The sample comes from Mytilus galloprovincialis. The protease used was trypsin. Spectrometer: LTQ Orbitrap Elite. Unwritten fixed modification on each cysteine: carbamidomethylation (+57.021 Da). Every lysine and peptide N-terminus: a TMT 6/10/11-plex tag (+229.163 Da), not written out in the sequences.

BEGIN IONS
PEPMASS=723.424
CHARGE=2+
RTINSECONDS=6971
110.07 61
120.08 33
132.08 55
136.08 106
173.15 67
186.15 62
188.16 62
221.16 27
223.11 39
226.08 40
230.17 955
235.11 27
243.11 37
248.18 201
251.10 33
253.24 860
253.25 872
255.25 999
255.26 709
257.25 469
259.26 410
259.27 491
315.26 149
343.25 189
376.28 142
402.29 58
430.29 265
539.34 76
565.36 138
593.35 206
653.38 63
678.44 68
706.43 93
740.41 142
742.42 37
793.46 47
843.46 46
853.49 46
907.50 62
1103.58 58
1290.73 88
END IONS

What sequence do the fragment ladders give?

At charge 2+, a precursor m/z of 723.424 gives a neutral mass of 1444.833 Da.

For the y series, read from the C-terminus and start from water plus a proton (19.018):
y1 376.28: +357.26 = K(+229.16)
y2 539.34: +163.06 = Y
y3 653.38: +114.04 = N
y4 740.41: +87.03 = S
y5 853.49: +113.08 = L/I
y7 1103.58: +250.09 = maybe S + Y; order not shown
Intact peptide (MH+) less the final y ion: 342.26 = L/I with the terminal +229.16

b ions read from the N-terminal end; the starting point is a proton (1.007):
b1 343.25: +342.24 = L/I with the terminal +229.16
b2 430.29: +87.04 = S
b3 593.35: +163.06 = Y
b4 706.43: +113.08 = L/I
b5 793.46: +87.03 = S
b6 907.50: +114.04 = N
Difference between MH+ less water and the last b ion: 520.33 = maybe K(+229.16) + Y; order not shown

Matched peptide: LSYISNYK. Calculated mass: 1444.833 Da. Telling L from I takes more than these masses.

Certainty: very strong
Ion assignments: {"136.08": "Y immonium", "230.17": "tag ion", "315.26": "a1", "343.25": "b1", "376.28": "y1", "402.29": "a2", "430.29": "b2", "539.34": "y2", "565.36": "a3", "593.35": "b3", "653.38": "y3", "678.44": "a4", "706.43": "b4", "740.41": "y4", "793.46": "b5", "853.49": "y5", "907.50": "b6", "1103.58": "y7"}